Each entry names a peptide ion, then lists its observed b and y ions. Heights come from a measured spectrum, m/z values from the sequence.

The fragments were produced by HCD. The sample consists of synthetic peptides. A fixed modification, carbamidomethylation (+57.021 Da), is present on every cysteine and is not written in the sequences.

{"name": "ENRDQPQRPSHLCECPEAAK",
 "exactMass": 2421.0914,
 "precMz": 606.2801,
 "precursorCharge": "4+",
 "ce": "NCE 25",
 "mz": [147.113, 218.150, 244.093, 289.187, 449.217, 482.697, 486.911, 515.221, 515.282, 539.239, 540.255, 583.269, 593.947, 636.633, 673.321, 675.313, 699.811, 711.978, 729.863, 735.657, 759.336, 804.356, 809.879, 954.415, 964.386, 1011.960],
 "intensity": [16.72, 9.53, 4.43, 14.72, 18.77, 17.14, 16.54, 52.49, 18.82, 38.53, 25.56, 15.78, 11.58, 50.83, 100.00, 15.12, 6.57, 38.87, 11.16, 30.15, 9.29, 32.93, 4.05, 11.29, 26.66, 4.65],
 "assignment": ["y1", "y2", "b2", "y3", "b11+++", "y8++", "b12+++", "b4", "y5", "y9++", "b13+++", "b14+++", "y15+++", "y16+++", "b11++", "y6", "y12++", "b17+++", "b12++", "b18+++", "b19+++", "y7", "b13++", "b15++", "y8", "y17++"]}

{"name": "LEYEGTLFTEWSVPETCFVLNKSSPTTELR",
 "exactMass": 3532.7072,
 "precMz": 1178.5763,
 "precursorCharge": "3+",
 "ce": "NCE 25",
 "mz": [175.119, 243.134, 288.203, 406.197, 535.240, 716.394, 803.426, 806.393, 890.458, 989.999, 1039.533, 1083.049, 1132.596, 1176.089, 1240.610, 1291.134, 1364.668, 1421.210, 1500.245, 1978.990],
 "intensity": [6.32, 13.59, 4.64, 8.36, 4.72, 9.12, 6.76, 7.35, 11.77, 100.00, 30.18, 30.79, 14.45, 45.53, 26.54, 40.16, 46.31, 22.35, 10.60, 12.54],
 "assignment": ["y1", "b2", "y2", "b3", "b4", "y6", "y7", "b7", "y8", "y17++", "y18++", "y19++", "y10", "y20++", "y21++", "y22++", "y23++", "y24++", "y26++", "y17"]}

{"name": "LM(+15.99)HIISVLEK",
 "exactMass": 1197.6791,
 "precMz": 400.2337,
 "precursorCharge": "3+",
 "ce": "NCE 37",
 "mz": [147.113, 261.127, 276.155, 389.239, 398.186, 488.308, 511.270, 575.340, 624.354, 688.424, 801.508],
 "intensity": [59.47, 7.35, 39.87, 46.26, 100.00, 8.53, 24.76, 32.52, 3.02, 8.33, 7.29],
 "assignment": ["y1", "b2", "y2", "y3", "b3", "y4", "b4", "y5", "b5", "y6", "y7"]}

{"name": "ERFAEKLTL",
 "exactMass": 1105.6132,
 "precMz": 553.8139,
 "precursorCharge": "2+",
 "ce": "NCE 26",
 "mz": [132.102, 233.150, 346.234, 437.743, 488.267, 489.293, 633.299, 761.394, 874.478],
 "intensity": [12.27, 75.05, 14.32, 64.06, 100.00, 25.88, 23.02, 68.46, 79.74],
 "assignment": ["y1", "y2", "y3", "b7++", "b8++", "y8++", "b5", "b6", "b7"]}

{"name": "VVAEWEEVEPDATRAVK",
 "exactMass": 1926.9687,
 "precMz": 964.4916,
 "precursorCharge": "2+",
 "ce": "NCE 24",
 "mz": [147.113, 199.144, 246.181, 270.181, 399.224, 585.303, 645.404, 714.346, 765.383, 829.905, 841.905, 843.388, 857.484, 865.423, 891.439, 942.457, 986.527, 1071.499, 1085.595, 1214.638, 1343.680, 1529.759],
 "intensity": [15.16, 12.71, 8.09, 9.03, 29.30, 12.19, 26.95, 17.90, 21.22, 17.25, 9.22, 27.76, 100.00, 51.42, 21.24, 51.61, 54.54, 28.20, 27.81, 27.51, 24.54, 17.08],
 "assignment": ["y1", "b2", "y2", "b3", "b4", "b5", "y6", "b6", "y13++", "y14++", "b15++", "b7", "y8", "y15++", "b16++", "b8", "y9", "b9", "y10", "y11", "y12", "y13"]}

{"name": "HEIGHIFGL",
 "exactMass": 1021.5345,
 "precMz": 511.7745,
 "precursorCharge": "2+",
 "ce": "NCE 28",
 "mz": [132.102, 189.123, 267.109, 287.640, 336.192, 344.182, 380.193, 417.716, 437.214, 446.227, 449.276, 574.273, 586.335, 643.356, 687.357, 756.440, 834.426, 885.483, 891.447],
 "intensity": [7.29, 11.80, 19.17, 55.22, 31.32, 75.05, 5.47, 36.65, 8.99, 34.25, 2.99, 100.00, 2.18, 4.24, 46.48, 10.96, 3.37, 9.36, 2.12],
 "assignment": ["y1", "y2", "b2", "b5++", "y3", "b6++", "b3", "b7++", "b4", "b8++", "y4", "b5", "y5", "y6", "b6", "y7", "b7", "y8", "b8"]}

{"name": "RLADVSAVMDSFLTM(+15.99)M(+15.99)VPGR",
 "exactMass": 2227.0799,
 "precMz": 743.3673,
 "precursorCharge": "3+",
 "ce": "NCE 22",
 "mz": [175.119, 329.193, 412.194, 468.736, 529.769, 573.285, 575.297, 642.357, 703.361, 713.394, 812.462, 823.380, 900.920, 936.464, 943.503, 950.454, 1058.530, 1145.562, 1292.630],
 "intensity": [11.76, 100.00, 14.04, 19.29, 11.38, 13.79, 16.99, 18.21, 18.47, 19.73, 29.64, 47.73, 32.42, 40.43, 9.57, 50.39, 13.89, 20.28, 17.48],
 "assignment": ["y1", "y3", "y7++", "y8++", "b10++", "b11++", "y5", "b6", "b13++", "b7", "b8", "y7", "b16++", "y8", "b9", "b17++", "b10", "b11", "b12"]}

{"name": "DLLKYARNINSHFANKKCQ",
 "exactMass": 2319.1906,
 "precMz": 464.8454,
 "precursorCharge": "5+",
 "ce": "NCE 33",
 "mz": [147.076, 229.118, 282.152, 307.107, 339.174, 342.202, 344.840, 373.850, 374.692, 430.753, 435.202, 448.226, 475.925, 487.775, 516.756, 524.948, 544.317, 548.627, 560.272, 563.286, 563.297, 586.641, 601.338, 617.293, 617.641, 633.361, 644.854, 660.339, 677.340, 713.383, 748.377, 895.445],
 "intensity": [35.06, 79.10, 3.14, 26.44, 6.50, 7.87, 8.91, 5.18, 16.27, 9.41, 18.55, 52.10, 8.26, 19.26, 21.59, 4.75, 10.53, 7.47, 8.51, 33.74, 33.74, 4.75, 13.39, 7.97, 100.00, 7.13, 9.57, 46.51, 13.90, 9.89, 16.81, 8.75],
 "assignment": ["y1", "b2", "y4++", "y2", "y5++", "b3", "y8+++", "y9+++", "y6++", "b7++", "y3", "y7++", "b12+++", "b8++", "y8++", "b13+++", "b9++", "b14+++", "y9++", "y14+++", "y4", "b15+++", "b10++", "y10++", "y15+++", "b5", "b11++", "y16+++", "y5", "b12++", "y6", "y7"]}

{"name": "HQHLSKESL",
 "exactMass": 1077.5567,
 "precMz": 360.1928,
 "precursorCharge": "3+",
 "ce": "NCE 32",
 "mz": [110.071, 132.102, 202.095, 219.134, 258.638, 266.125, 302.154, 348.177, 366.201, 403.184, 430.722, 474.238, 476.271, 516.268, 563.304, 603.300],
 "intensity": [100.00, 29.37, 16.63, 11.91, 5.34, 46.66, 8.06, 2.11, 4.86, 35.82, 6.62, 2.36, 5.54, 8.69, 13.57, 7.82],
 "assignment": ["imm(H)", "y1", "b3++", "y2", "b4++", "b2", "b5++", "y3", "b6++", "b3", "b7++", "b8++", "y4", "b4", "y5", "b5"]}